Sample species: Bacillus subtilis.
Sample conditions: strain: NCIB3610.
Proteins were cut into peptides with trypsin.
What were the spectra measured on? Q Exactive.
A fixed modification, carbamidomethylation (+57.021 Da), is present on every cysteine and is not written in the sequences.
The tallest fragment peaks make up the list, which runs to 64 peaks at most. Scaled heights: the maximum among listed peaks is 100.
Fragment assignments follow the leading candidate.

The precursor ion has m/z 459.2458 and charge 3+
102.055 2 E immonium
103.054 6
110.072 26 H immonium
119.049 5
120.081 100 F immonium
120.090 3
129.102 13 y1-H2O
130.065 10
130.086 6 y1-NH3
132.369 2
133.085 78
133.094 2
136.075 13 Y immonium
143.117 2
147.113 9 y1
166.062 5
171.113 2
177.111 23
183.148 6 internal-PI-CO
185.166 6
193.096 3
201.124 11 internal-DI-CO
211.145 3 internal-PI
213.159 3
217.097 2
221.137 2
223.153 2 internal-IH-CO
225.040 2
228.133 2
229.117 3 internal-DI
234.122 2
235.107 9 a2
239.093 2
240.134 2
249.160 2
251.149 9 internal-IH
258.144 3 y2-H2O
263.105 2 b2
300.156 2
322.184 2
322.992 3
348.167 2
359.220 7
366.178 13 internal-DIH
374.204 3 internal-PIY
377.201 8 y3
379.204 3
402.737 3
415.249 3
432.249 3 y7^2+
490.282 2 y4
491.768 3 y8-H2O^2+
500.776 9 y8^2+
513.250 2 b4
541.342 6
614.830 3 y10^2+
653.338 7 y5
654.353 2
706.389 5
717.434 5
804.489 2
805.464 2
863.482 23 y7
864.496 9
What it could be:
#1 FDIHPIYITEK - very strong, 99%
Modifications: none; Molecular formula: C66H98N14O18; Monoisotopic mass: 1374.7184 Da; Bonds covered: 8 of 10; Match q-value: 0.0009; Neutral mass: 1374.716 Da